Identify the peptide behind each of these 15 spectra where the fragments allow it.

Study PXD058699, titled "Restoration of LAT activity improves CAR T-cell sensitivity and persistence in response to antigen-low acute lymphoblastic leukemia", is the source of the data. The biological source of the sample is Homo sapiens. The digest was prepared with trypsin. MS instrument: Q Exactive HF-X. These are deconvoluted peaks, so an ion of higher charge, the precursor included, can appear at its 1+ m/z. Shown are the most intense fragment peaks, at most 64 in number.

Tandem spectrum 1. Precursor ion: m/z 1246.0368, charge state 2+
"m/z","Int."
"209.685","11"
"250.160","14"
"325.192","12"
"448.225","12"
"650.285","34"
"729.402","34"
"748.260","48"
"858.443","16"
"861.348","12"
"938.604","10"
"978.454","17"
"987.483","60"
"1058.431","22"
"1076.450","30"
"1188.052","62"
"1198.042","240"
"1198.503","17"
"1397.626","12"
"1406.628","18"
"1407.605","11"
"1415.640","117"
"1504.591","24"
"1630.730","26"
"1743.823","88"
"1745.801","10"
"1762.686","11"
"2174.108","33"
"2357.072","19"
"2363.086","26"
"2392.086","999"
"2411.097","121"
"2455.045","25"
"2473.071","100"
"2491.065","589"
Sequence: SR(+6)S(ph)ESDLSQPESDEEGYALSGR(+6)
Probability: 75%
Close rivals: SR(+6)SES(ph)DLSQPESDEEGYALSGR(+6) 10%
Positional isomers that this scan does not fully resolve.
Precursor neutral mass: 2490.059 Da
Peak assignments (best match): 250.160 is b2 | 325.192 is y3 | 448.225 is b4-98 | 650.285 is b6-98 | 729.402 is y7 | 748.260 is b6 | 858.443 is y8 | 861.348 is b7 | 978.454 is b9-98 | 987.483 is y9 | 1058.431 is b9-18 | 1076.450 is b9 | 1397.626 is y13-18 | 1406.628 is b13-98 | 1415.640 is y13 | 1504.591 is b13 | 1630.730 is y15 | 1743.823 is y16 | 1762.686 is b15 | 2491.065 is p

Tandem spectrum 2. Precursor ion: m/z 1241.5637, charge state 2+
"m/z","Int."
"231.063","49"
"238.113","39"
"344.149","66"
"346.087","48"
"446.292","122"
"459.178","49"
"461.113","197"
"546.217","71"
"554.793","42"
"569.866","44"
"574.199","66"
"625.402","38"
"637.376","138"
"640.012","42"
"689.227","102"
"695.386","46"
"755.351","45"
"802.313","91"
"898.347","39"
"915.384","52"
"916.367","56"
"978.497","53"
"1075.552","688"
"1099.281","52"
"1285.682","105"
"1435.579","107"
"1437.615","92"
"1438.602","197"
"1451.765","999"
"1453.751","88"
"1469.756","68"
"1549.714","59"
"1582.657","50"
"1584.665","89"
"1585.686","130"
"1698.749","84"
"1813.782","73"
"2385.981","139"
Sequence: ALQNC(cam)C(cam)SVPS(ph)PLPPEDAGTGGLR(+6)
Probability: 60%
Close rivals: none in contention
Precursor neutral mass: 2481.113 Da
Peak assignments: 637.376 is y7 | 915.384 is b8-18 | 916.367 is b8-17 | 978.497 is y10 | 1075.552 is y11 | 1285.682 is y13 | 1451.765 is y15-98 | 1549.714 is y15 | 1584.665 is b14-17

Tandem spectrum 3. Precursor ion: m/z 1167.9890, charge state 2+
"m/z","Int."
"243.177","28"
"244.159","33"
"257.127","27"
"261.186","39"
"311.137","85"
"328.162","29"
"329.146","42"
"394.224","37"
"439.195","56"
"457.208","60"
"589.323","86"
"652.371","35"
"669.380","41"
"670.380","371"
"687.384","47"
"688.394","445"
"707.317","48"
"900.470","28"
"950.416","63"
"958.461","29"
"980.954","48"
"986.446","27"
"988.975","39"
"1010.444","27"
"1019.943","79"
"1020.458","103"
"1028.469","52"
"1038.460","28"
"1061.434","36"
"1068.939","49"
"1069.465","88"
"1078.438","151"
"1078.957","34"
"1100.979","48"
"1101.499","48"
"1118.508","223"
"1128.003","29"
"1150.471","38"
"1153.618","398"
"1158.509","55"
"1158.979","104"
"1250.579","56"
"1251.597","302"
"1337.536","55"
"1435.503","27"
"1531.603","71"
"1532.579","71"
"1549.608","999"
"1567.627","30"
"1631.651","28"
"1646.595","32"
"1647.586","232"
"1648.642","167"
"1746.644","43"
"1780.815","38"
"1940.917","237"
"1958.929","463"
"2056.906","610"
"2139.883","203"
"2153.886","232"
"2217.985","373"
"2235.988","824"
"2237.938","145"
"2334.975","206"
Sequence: EAQQK(+4)VPDEEENEES(ph)DNEK(+4)
Probability: 90%
Close rivals: none in contention
PTMs: a SILAC label on K5, phosphorylation on S15 and a SILAC label on K19
Share of listed intensity explained: 34%
Precursor neutral mass: 2333.963 Da
Peak assignments: 311.137 is b3-18 | 328.162 is AQQ internal | 329.146 is b3 | 394.224 is y3 | 439.195 is b4-18 | 457.208 is b4 | 589.323 is b5 | 670.380 is b6-18 | 688.394 is b6 | 707.317 is y6-98 | 900.470 is b8 | 1158.979 is p-18^2+ | 1337.536 is y11-98 | 1435.503 is y11 | 1549.608 is y13-98 | 1647.586 is y13 | 1746.644 is y14 | 1780.815 is y15-98 | 2334.975 is p

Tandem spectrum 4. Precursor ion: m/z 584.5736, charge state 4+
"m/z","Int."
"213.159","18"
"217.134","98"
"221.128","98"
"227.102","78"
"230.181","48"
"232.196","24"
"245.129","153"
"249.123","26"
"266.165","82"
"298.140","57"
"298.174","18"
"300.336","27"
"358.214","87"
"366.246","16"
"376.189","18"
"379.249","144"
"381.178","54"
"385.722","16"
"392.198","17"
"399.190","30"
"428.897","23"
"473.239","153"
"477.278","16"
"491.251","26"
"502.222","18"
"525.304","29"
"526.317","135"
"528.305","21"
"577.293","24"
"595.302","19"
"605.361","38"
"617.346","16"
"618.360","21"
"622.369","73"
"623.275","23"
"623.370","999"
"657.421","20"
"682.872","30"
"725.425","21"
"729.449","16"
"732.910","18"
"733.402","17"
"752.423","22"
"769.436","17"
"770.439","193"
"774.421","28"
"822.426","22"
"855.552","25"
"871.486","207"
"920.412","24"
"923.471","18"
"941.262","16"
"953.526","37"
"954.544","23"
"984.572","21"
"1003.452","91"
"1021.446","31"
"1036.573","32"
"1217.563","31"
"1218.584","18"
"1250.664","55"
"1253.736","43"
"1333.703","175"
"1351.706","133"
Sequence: VVK(+4)PK(+4)S(ph)PEPEATLTFPFLDK(+4)
Probability: 90%
Close rivals: none in contention
PTMs: a SILAC label on K3, a SILAC label on K5, phosphorylation on S6 and a SILAC label on K20
Share of listed intensity explained: 80%
Precursor neutral mass: 2334.265 Da
Peak assignments: 217.134 is FP-28 internal | 221.128 is TF-28 internal | 227.102 is PE internal | 230.181 is K(+4)P internal | 232.196 is VK(+4) internal | 245.129 is FP internal | 249.123 is TF internal | 266.165 is y2 | 298.140 is PEA internal | 358.214 is PFL internal | 376.189 is FLD internal | 379.249 is y3 | 385.722 is y6^2+ | 392.198 is FPF internal | 399.190 is PEAT internal | 473.239 is PFLD internal | 526.317 is y4 | 605.361 is y5-18 | 623.275 is PK(+4)S(ph)PE internal | 623.370 is y5 | 682.872 is y12-18^2+ | 752.423 is y6-18 | 770.439 is y6 | 774.421 is b14-18^2+ | 855.552 is b8-98 | 871.486 is y7 | 953.526 is b8 | 984.572 is y8 | 1250.664 is b11 | 1253.736 is b12-98 | 1333.703 is b12-18 | 1351.706 is b12

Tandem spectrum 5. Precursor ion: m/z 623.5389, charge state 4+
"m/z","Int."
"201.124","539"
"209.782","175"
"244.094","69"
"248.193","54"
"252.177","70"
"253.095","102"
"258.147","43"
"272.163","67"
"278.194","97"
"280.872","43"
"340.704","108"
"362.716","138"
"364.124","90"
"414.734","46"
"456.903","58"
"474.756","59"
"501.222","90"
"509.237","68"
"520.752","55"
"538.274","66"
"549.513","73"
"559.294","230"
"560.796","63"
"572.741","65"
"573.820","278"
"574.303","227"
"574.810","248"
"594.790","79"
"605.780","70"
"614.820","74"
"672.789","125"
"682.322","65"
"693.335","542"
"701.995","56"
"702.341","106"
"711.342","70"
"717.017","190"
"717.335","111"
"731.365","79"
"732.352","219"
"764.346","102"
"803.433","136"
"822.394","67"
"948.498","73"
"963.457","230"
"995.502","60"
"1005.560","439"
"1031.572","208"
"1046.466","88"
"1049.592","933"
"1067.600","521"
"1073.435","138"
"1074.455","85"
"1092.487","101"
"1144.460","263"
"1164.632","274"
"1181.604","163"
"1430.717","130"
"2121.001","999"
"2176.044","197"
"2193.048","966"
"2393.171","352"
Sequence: SLAPDR(+6)SDDEHDPLDNTS(ph)R(+6)PR(+6)
Probability: 55%
Close rivals: SLAPDR(+6)SDDEHDPLDNT(ph)SR(+6)PR(+6) 30%
Positional isomers that this scan does not fully resolve.
Precursor neutral mass: 2490.126 Da
Peak assignments (best match): 201.124 is b2 | 272.163 is b3 | 278.194 is y2 | 362.716 is y6-98^2+ | 672.789 is b12^2+ | 764.346 is y19^3+ | 822.394 is y6 | 963.457 is b9 | 1049.592 is y9-98 | 1092.487 is b10 | 1164.632 is y10-98 | 1430.717 is y12-98 | 2193.048 is y19-98

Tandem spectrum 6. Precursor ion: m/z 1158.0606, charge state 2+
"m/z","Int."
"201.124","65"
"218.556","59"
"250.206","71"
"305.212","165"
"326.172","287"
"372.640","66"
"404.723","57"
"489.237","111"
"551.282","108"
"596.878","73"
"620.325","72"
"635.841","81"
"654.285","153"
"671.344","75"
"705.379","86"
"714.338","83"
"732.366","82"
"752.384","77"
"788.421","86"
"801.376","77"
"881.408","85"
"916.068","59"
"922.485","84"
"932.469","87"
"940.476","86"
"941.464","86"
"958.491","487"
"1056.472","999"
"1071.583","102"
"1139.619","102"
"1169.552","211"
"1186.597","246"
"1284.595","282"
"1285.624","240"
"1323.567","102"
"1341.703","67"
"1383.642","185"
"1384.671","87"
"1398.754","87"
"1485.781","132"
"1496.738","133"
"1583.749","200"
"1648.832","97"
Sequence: VGSPLDYSLVDLPSTNGQS(ph)PGK(+4)
Probability: 80%
Close rivals: VGSPLDYSLVDLPST(ph)NGQSPGK(+4) 5%
Positional isomers that this scan does not fully resolve.
Precursor neutral mass: 2314.107 Da
Peak assignments (best match): 201.124 is SL internal | 305.212 is y3 | 326.172 is PLD internal | 489.237 is PLDY internal | 551.282 is b6-18 | 714.338 is b7-18 | 732.366 is b7 | 801.376 is b8-18 | 932.469 is b9 | 958.491 is y10-98 | 1056.472 is y10 | 1071.583 is y11-98 | 1169.552 is y11 | 1186.597 is y12-98 | 1284.595 is y12 | 1383.642 is y13 | 1398.754 is y14-98 | 1485.781 is y15-98 | 1496.738 is y14 | 1583.749 is y15 | 1648.832 is y16-98

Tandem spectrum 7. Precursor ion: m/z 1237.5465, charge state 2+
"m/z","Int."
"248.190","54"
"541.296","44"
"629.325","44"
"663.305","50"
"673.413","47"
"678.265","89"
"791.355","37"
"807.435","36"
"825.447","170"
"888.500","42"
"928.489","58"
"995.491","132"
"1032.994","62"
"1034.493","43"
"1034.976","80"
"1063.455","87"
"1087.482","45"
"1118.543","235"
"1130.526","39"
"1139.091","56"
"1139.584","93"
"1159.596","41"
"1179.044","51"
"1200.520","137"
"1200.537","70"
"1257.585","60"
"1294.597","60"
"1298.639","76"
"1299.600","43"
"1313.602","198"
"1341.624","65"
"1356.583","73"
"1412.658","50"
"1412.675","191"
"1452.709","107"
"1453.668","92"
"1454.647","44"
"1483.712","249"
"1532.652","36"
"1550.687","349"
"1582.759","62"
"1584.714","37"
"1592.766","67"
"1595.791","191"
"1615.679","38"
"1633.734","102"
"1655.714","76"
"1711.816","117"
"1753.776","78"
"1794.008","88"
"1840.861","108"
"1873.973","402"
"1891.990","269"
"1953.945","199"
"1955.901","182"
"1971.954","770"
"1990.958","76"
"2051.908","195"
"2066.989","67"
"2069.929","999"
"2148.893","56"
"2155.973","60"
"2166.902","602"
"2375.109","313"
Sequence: IATQSQIT(ph)PPGT(ph)PSSALSSGEQR isolated at M+1
Probability: 85%
Close rivals: none in contention
PTMs: phosphorylation on T8 and phosphorylation on T12
Share of listed intensity explained: 14%
Precursor neutral mass: 2473.078 Da (M+1 peak)
Peak assignments: 629.325 is b6 | 663.305 is y6 | 825.447 is b8-98 | 1118.543 is y11 | 1257.585 is b12-98 | 1356.583 is y13 | 1452.709 is y15-98 | 1550.687 is y15 | 1633.734 is y16-98

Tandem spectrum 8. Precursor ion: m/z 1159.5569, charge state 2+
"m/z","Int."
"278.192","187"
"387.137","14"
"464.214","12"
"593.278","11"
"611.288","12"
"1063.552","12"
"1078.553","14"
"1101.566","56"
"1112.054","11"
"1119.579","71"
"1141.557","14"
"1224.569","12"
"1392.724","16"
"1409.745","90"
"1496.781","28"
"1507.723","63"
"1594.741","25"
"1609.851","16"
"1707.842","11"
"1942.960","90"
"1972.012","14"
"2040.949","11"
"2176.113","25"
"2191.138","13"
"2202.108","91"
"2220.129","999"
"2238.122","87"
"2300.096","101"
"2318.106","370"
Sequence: FTSGAFLSPSVSVQEC(cam)R(+6)T(ph)PR(+6)
Probability: 75%
Close rivals: FTSGAFLSPSVS(ph)VQEC(cam)R(+6)TPR(+6) 10%
Positional isomers that this scan does not fully resolve.
Precursor neutral mass: 2317.099 Da
Peak assignments (best match): 278.192 is y2 | 464.214 is b5 | 593.278 is b6-18 | 611.288 is b6 | 1224.569 is y9 | 1409.745 is y12-98 | 1496.781 is y13-98 | 1507.723 is y12 | 1594.741 is y13 | 1609.851 is y14-98 | 1707.842 is y14 | 1942.960 is b18-98 | 1972.012 is y18-98 | 2040.949 is b18 | 2318.106 is p

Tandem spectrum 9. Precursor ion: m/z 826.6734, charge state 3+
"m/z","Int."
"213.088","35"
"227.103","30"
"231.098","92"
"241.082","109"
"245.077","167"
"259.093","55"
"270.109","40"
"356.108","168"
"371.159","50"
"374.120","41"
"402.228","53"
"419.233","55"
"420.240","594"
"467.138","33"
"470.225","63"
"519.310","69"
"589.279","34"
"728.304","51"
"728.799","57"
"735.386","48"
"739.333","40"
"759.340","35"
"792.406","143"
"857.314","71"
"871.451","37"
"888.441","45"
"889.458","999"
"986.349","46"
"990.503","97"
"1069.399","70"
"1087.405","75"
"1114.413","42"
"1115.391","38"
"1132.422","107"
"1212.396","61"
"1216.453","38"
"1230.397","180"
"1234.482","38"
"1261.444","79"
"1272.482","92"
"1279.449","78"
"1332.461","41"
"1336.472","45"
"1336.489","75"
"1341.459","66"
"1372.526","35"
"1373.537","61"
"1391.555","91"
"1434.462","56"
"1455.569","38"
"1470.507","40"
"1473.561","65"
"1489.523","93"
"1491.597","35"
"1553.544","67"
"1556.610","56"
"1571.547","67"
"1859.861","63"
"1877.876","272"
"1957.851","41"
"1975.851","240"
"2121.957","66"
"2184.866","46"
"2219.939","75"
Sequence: EEDEPEER(+6)S(ph)GDETPGSEVPGDK(+4)
Probability: 90%
Close rivals: none in contention
PTMs: a heavy SILAC label on R8, phosphorylation on S9 and a SILAC label on K22
Share of listed intensity explained: 63%
Precursor neutral mass: 2476.998 Da
Peak assignments: 227.103 is EP internal | 231.098 is a2 | 241.082 is b2-18 | 245.077 is ED internal | 259.093 is b2 | 270.109 is PGD internal | 356.108 is b3-18 | 371.159 is PGSE internal | 374.120 is b3 | 402.228 is y4-18 | 420.240 is y4 | 470.225 is PGSEV internal | 519.310 is y5 | 735.386 is y7 | 792.406 is y8 | 871.451 is y9-18 | 889.458 is y9 | 990.503 is y10 | 1341.459 is b11-18 | 1470.507 is b12-18 | 1491.597 is b13-98 | 1571.547 is b13-18 | 1877.876 is y18-98 | 1957.851 is y18-18 | 1975.851 is y18 | 2121.957 is y20-98 | 2219.939 is y20

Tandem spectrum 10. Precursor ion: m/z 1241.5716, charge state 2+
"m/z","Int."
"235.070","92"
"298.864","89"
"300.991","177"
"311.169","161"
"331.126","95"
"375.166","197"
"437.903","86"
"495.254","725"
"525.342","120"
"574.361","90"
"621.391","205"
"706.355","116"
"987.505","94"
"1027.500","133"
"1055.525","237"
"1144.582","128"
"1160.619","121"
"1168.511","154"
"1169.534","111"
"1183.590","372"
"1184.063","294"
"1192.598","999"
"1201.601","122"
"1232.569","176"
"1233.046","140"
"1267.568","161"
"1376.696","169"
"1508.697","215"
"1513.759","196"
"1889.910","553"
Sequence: SNELGDVGVHC(cam)VLQGLQT(ph)PSC(cam)K(+4)
Probability: 90%
Close rivals: none in contention
PTMs: carbamidomethylation on C11, phosphorylation on T18, carbamidomethylation on C21 and a SILAC label on K22
Share of listed intensity explained: 59%
Precursor neutral mass: 2481.129 Da
Peak assignments: 311.169 is y2 | 331.126 is b3 | 495.254 is y4 | 706.355 is y6-98 | 1168.511 is b11 | 1192.598 is p-98^2+ | 1232.569 is p-18^2+ | 1233.046 is p-17^2+ | 1267.568 is b12 | 1376.696 is y12-98 | 1508.697 is b14 | 1513.759 is y13-98 | 1889.910 is b18-98

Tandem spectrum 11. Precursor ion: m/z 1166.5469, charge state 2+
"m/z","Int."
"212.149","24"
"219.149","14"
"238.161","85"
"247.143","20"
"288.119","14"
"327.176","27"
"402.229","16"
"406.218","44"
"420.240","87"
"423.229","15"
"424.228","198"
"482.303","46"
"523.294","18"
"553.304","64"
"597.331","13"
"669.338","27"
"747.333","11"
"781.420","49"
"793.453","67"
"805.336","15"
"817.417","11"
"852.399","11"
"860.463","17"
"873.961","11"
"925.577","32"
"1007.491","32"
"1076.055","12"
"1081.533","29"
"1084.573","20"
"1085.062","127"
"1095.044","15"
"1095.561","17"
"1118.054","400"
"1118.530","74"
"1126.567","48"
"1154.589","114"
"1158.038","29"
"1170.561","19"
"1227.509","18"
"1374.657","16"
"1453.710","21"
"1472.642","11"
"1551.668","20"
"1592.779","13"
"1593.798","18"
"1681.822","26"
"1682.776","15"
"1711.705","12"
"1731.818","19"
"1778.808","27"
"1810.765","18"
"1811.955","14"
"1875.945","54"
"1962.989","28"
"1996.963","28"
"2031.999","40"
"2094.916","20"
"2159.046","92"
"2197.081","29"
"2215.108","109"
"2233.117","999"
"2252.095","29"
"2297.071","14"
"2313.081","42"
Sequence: TEQELPR(+6)PQS(ph)PSDLDSLDGR(+6)
Probability: 80%
Close rivals: TEQELPR(+6)PQSPS(ph)DLDSLDGR(+6) 5%
Positional isomers that this scan does not fully resolve.
Precursor neutral mass: 2331.079 Da
Peak assignments (best match): 238.161 is y2 | 553.304 is y5 | 781.420 is y7 | 817.417 is y15-98^2+ | 860.463 is b7 | 873.961 is y16-98^2+ | 1154.589 is b10-98 | 1158.038 is p-17^2+ | 1374.657 is y13-98 | 1453.710 is b13-98 | 1472.642 is y13 | 1551.668 is b13 | 1681.822 is b15-98 | 1731.818 is y15 | 1875.945 is y17-98 | 1996.963 is b18-98 | 2094.916 is b18

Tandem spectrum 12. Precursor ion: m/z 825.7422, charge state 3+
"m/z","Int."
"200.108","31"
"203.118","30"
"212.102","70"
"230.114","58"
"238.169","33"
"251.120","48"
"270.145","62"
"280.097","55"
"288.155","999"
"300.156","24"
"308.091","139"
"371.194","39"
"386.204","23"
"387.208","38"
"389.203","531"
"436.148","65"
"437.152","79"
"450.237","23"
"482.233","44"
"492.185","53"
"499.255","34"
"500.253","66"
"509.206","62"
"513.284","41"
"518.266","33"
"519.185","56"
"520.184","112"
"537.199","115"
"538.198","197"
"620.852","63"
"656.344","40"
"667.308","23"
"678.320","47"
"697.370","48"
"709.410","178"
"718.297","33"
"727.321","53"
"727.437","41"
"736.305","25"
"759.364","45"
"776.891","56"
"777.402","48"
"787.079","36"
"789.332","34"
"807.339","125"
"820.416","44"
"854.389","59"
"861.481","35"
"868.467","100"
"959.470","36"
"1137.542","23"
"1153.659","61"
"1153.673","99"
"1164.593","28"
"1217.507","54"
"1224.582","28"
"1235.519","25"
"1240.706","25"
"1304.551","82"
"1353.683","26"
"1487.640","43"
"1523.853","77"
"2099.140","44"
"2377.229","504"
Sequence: FMEQSR(+6)S(ph)PSVSPSK(+4)QPVSTSSK(+4)
Probability: 70%
Close rivals: FMEQS(ph)R(+6)SPSVSPSK(+4)QPVSTSSK(+4) 15%
Positional isomers that this scan does not fully resolve.
Precursor neutral mass: 2474.205 Da
Peak assignments (best match): 238.169 is y2 | 251.120 is a2 | 513.284 is y5 | 519.185 is b4-17 | 620.852 is y12^2+ | 709.410 is y7 | 854.389 is b7-98 | 1137.542 is b10-98 | 1153.673 is y11 | 1164.593 is y21^2+ | 1217.507 is b10-18 | 1224.582 is b11-98 | 1235.519 is b10 | 1240.706 is y12 | 1304.551 is b11-18 | 1523.853 is y15 | 2099.140 is y20-98

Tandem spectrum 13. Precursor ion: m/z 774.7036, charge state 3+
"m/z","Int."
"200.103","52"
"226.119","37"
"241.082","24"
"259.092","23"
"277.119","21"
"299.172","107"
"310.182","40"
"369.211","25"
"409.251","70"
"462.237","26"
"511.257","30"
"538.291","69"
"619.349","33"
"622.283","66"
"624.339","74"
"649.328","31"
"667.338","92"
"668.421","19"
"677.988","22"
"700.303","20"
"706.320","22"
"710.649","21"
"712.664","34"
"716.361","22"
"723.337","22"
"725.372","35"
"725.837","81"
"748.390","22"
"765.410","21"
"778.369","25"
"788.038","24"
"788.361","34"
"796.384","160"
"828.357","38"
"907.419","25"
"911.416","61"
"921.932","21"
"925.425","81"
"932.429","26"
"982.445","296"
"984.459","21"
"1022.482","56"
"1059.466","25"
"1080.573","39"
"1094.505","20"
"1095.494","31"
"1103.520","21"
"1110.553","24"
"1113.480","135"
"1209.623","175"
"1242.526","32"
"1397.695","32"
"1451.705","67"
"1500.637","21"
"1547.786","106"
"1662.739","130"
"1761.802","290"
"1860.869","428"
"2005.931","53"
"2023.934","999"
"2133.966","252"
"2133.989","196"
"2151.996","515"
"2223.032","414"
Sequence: VAQYVVR(+6)EEEMGEEEEVER(+6)
Probability: 99%
Close rivals: none in contention
PTMs: a heavy SILAC label on R7 and a heavy SILAC label on R19
Share of listed intensity explained: 76%
Precursor neutral mass: 2321.089 Da
Peak assignments: 200.103 is AQ internal | 241.082 is EE-18 internal | 259.092 is EE internal | 299.172 is b3 | 310.182 is y2 | 409.251 is y3 | 462.237 is b4 | 538.291 is y4 | 649.328 is y5-18 | 667.338 is y5 | 778.369 is y6-18 | 796.384 is y6 | 907.419 is y7-18 | 921.932 is y15-18^2+ | 925.425 is y7 | 982.445 is y8 | 1080.573 is b9 | 1113.480 is y9 | 1209.623 is b10 | 1242.526 is y10 | 1397.695 is b12 | 1662.739 is y13 | 1761.802 is y14 | 1860.869 is y15 | 2005.931 is y16-18 | 2023.934 is y16 | 2133.989 is y17-18 | 2151.996 is y17 | 2223.032 is y18

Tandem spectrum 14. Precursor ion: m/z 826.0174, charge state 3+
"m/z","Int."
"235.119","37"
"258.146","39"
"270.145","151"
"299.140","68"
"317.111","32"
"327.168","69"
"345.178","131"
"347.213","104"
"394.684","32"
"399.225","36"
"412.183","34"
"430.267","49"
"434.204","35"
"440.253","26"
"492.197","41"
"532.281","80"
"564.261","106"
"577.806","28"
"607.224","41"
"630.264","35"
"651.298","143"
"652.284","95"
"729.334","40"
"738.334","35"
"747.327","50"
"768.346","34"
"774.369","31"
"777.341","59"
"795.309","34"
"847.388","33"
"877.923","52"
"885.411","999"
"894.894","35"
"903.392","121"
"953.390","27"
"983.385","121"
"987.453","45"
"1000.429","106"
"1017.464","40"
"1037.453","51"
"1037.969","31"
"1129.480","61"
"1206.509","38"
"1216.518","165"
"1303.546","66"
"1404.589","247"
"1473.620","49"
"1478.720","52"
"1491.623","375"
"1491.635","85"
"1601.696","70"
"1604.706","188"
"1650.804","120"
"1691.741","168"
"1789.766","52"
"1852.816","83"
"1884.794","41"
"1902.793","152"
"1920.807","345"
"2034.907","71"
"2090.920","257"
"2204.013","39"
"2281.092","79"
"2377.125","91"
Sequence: SSLGLDNSLSTSSEDPHSGC(cam)PS(ph)R(+6)
Probability: 95%
Close rivals: none in contention
PTMs: carbamidomethylation on C20, phosphorylation on S22 and a heavy SILAC label on R23
Share of listed intensity explained: 70%
Precursor neutral mass: 2475.030 Da
Peak assignments: 235.119 is PH internal | 258.146 is SLG internal | 270.145 is b3-18 | 317.111 is DNS internal | 327.168 is b4-18 | 345.178 is b4 | 347.213 is y3-98 | 394.684 is y7-98^2+ | 399.225 is LGLD internal | 440.253 is b5-18 | 492.197 is y8^2+ | 564.261 is y5-98 | 651.298 is y6-98 | 652.284 is y12-98^2+ | 774.369 is b8 | 795.309 is y14^2+ | 885.411 is y8-98 | 903.392 is y17-98^2+ | 983.385 is y8 | 1000.429 is y9-98 | 1017.464 is y19-98^2+ | 1129.480 is y10-98 | 1216.518 is y11-98 | 1303.546 is y12-98 | 1404.589 is y13-98 | 1491.623 is y14-98 | 1604.706 is y15-98 | 1691.741 is y16-98 | 1920.807 is y18-98 | 2090.920 is y20-98 | 2204.013 is y21-98

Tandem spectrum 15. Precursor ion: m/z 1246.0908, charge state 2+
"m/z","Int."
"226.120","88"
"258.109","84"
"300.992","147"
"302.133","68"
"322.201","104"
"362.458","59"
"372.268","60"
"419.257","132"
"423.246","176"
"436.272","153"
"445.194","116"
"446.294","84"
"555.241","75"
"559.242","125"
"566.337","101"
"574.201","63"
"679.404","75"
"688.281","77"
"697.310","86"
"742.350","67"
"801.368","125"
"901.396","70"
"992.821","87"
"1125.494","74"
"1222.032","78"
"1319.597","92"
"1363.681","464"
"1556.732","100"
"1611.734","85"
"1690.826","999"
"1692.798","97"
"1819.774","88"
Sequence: SEIDNELFQFY(ph)K(+4)EIEELEK(+4)
Probability: 60%
Close rivals: none in contention
Precursor neutral mass: 2490.167 Da
Peak assignments: 445.194 is b4 | 559.242 is b5 | 688.281 is b6 | 801.368 is b7 | 1690.826 is y12